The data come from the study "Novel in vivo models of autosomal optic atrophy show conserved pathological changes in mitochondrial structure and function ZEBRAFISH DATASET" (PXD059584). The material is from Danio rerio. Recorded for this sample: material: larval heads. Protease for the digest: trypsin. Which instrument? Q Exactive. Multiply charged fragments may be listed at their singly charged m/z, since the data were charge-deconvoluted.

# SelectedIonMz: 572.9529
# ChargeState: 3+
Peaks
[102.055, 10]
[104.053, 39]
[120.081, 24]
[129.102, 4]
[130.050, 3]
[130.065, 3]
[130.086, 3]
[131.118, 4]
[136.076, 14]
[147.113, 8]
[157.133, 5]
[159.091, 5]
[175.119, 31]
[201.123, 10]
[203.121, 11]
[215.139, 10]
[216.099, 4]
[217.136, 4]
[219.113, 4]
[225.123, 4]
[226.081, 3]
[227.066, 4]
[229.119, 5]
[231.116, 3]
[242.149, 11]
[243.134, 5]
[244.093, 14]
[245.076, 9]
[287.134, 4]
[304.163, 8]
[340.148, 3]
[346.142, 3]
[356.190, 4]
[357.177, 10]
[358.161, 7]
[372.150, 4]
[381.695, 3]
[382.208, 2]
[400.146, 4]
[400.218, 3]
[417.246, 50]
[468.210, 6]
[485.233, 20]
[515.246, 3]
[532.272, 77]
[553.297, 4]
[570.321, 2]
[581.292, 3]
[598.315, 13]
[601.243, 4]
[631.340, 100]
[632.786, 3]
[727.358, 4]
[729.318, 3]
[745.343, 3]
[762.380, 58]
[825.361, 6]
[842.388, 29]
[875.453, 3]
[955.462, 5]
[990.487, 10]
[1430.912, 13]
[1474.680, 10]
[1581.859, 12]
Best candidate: LQNEIEDLMVDLER
Assignment confidence: 99%
Mods: none; Elemental formula: C72H121N19O27S; Monoisotopic mass: 1715.8400 Da; Matched intensity: 82%; Observed mass: 1715.837 Da
Fragment ions:
- 102.06: imm(E)
- 104.05: imm(M)
- 175.12: y1+
- 201.12: internal DL-CO
- 203.12: internal MV-CO
- 215.14: internal EI-CO
- 216.10: internal NE-CO
- 225.12: b2-NH3+
- 226.08: internal NE-H2O
- 227.07: internal ED-H2O
- 229.12: internal DL
- 231.12: internal MV
- 242.15: b2+
- 243.13: internal EI
- 244.09: internal NE
- 245.08: internal ED
- 287.13: y2-NH3+
- 304.16: y2+
- 340.15: internal IED-H2O
- 346.14: internal MVD
- 356.19: b3+
- 357.18: internal NEI
- 358.16: internal IED
- 372.15: internal QNE
- 381.70: y6++
- 400.22: y3-NH3+
- 417.25: y3+
- 468.21: b4-NH3+
- 485.23: b4+
- 515.25: y4-NH3+
- 532.27: y4+
- 570.32: a5+
- 581.29: b5-NH3+
- 598.32: b5+
- 631.34: y5+
- 727.36: b6+
- 745.34: y6-NH3+
- 762.38: y6+
- 825.36: b7-NH3+
- 842.39: b7+
- 875.45: y7+
- 955.46: b8+
- 990.49: y8+